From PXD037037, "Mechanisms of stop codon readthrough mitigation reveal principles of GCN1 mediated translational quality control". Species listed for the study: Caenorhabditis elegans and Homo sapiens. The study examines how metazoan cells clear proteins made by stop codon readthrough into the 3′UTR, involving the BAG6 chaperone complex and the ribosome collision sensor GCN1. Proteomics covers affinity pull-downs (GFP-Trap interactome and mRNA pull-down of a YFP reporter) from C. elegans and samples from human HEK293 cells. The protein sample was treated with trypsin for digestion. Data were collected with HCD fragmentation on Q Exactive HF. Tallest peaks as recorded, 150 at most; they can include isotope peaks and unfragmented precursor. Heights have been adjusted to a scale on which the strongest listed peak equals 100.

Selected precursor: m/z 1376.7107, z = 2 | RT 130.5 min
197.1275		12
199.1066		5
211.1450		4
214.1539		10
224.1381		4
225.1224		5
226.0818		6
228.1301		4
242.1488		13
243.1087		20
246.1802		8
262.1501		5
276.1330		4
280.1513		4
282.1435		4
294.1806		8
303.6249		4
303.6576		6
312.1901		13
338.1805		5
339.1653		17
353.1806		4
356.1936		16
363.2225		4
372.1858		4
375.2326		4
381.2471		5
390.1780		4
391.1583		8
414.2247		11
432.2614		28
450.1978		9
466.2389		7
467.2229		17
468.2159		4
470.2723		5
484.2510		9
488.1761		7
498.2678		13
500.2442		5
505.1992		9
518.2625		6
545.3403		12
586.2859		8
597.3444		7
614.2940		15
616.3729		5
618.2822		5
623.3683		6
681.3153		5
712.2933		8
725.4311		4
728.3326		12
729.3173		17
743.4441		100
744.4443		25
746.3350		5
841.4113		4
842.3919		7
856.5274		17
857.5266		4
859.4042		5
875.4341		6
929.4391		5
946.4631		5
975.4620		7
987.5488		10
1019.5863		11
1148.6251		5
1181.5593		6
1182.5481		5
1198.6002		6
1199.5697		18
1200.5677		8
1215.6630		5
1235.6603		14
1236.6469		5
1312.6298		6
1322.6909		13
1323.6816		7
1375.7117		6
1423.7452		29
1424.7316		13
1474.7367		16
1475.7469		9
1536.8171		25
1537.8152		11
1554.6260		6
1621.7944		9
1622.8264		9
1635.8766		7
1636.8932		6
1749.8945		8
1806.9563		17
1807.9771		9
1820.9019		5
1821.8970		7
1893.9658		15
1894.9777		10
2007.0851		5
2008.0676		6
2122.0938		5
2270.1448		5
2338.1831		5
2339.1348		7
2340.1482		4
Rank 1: QINQFDLSGNVITSSEYLPTLWVK
Posterior probability: 0.99
Molecular formula: C126H194N30O39
Theoretical neutral mass: 2751.4119 Da
Bonds covered: 19 of 23
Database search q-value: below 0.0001
Measured neutral mass: 2751.407 Da
Residues the ladder does not order: Q1-I2, G9-N10, P19-T20, V23-K24
What each peak is: 199.1066: int(PT), 211.1450: int(LP), 214.1539: a2, 224.1381: b2-H2O, 225.1224: b2-NH3, 242.1488: b2, 243.1087: int(NQ), 246.1802: y2, 276.1330: int(QF), 294.1806: int(LPT-H2O), 312.1901: int(LPT), 338.1805: b3-H2O, 339.1653: b3-NH3, 356.1936: b3, 372.1858: int(LSGN), 390.1780: int(NQF), 391.1583: int(QFD), 432.2614: y3, 466.2389: b4-H2O, 467.2229: b4-NH3, 484.2510: b4, 498.2678: int(PTLW), 505.1992: int(NQFD), 545.3403: y4, 614.2940: b5-NH3, 725.4311: y6-H2O, 728.3326: b6-H2O, 729.3173: b6-NH3, 743.4441: y6, 744.4443: y6 M+1, 746.3350: b6, 841.4113: b7-H2O, 842.3919: b7-NH3, 856.5274: y7, 857.5266: y7 M+1, 929.4391: b8-NH3, 946.4631: b8, 1019.5863: y8, 1148.6251: y9, 1198.6002: b11-H2O, 1199.5697: b11-NH3, 1200.5677: b11-NH3 M+1, 1235.6603: y10, 1312.6298: b12-NH3, 1322.6909: y11, 1423.7452: y12, 1536.8171: y13, 1537.8152: y13 M+1, 1635.8766: y14, 1636.8932: y14 M+1, 1806.9563: y16, 1893.9658: y17, 1894.9777: y17 M+1, 2007.0851: y18, 2122.0938: y19